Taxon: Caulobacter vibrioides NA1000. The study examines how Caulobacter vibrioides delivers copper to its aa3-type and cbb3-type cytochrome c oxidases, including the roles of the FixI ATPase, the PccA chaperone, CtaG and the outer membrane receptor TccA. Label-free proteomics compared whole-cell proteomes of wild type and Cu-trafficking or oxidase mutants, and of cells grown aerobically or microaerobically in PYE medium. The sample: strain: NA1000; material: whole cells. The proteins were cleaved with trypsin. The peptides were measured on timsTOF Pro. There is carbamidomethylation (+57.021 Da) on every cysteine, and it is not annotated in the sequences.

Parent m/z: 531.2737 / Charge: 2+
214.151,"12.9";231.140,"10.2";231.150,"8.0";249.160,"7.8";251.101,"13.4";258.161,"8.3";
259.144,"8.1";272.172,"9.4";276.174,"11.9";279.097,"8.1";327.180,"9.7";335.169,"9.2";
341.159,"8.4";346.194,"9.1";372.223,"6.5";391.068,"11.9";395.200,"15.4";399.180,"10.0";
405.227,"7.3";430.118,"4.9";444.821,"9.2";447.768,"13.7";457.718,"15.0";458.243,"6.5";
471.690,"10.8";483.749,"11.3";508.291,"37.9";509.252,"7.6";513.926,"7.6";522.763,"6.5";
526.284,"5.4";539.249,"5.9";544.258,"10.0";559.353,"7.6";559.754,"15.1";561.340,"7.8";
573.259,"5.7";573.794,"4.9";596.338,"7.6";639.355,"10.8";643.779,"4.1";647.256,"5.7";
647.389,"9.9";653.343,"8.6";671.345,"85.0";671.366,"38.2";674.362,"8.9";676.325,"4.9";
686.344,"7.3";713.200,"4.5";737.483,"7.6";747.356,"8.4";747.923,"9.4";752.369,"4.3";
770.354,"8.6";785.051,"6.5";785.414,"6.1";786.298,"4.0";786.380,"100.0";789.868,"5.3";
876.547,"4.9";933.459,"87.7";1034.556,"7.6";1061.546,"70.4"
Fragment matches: 395.20 is y3 +YGR; 508.29 is y4 +L; 671.35 is y5 +Y; 786.38 is y6 +D; 933.46 is y7 +F; 276.17 is b2 +KF; 258.16 is b2-H2O; 259.14 is b2-NH3; 522.76 is parent-NH3²⁺; 1061.55 is parent; 539.25 is internal FDYL
Call: KFDYLYGR
Confidence: 99%
Alternative assignments: none in contention
Modifications: none | Molecular formula: C51H72N12O13 | Calculated mass: 1060.5342 Da | Share of listed intensity explained: 48% | Protein: Aminopeptidase N (CCNA_03680, A0A0H3CCT8) | Protein positions: 97-104 | Neutral mass: 1060.533 Da | Order not fixed by the main ion series: Y6-R8